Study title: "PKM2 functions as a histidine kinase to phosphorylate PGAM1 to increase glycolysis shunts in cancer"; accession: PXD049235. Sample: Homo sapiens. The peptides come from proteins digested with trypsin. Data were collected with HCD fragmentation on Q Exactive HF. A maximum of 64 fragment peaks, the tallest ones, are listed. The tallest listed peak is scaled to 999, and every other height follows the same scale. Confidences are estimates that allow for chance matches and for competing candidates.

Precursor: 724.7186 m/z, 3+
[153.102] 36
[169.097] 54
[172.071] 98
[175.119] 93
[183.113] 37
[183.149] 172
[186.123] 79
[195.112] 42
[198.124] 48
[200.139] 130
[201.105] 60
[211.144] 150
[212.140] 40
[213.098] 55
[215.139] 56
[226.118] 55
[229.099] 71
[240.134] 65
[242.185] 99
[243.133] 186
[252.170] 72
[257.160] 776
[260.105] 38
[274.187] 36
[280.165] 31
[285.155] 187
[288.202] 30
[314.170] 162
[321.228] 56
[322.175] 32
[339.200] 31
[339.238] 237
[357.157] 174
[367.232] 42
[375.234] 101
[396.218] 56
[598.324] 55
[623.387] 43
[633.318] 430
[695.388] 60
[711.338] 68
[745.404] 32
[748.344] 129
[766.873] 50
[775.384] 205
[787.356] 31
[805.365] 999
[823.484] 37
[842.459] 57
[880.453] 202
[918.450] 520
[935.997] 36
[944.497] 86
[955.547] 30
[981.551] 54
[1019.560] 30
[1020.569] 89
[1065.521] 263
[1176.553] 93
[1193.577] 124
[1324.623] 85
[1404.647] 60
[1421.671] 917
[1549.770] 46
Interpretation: (cam)-NLKPIKPMQFLGDEETVR
Confidence: high
Modified residues: carbamidomethylation on the N-terminus
Formula: C96H158N26O29S
Calculated mass: 2171.1409 Da
Matched intensity: 80%
Source protein: Phosphoglycerate mutase 1 (PGAM1, P18669)
Position in protein: 223-240
Species: Homo sapiens
Fragment matches: b(1) (172.071); y(1) (175.119); internal-PI-CO (183.149); b(3)-H2O++ (198.124); internal-PM-CO (201.105); internal-PI (211.144); internal-PM (229.099); internal-LK (242.185); a(2) (257.160); internal-MQ (260.105); y(2) (274.187); b(2) (285.155); internal-LKP (339.238); internal-PMQ (357.157); y(3) (375.234); b(5) (623.387); y(5) (633.318); internal-PIKPMQ (695.388); y(12)++ (711.338); y(6) (748.344); y(13)-NH3++ (766.873); y(13)++ (775.384); y(7)-H2O (787.356); y(7) (805.365); y(15)++ (880.453); y(8) (918.450); y(16)-NH3++ (935.997); y(16)++ (944.497); y(9) (1065.521); y(10)-NH3 (1176.553); y(10) (1193.577); y(11) (1324.623); y(12)-NH3 (1404.647); y(12) (1421.671); y(13) (1549.770)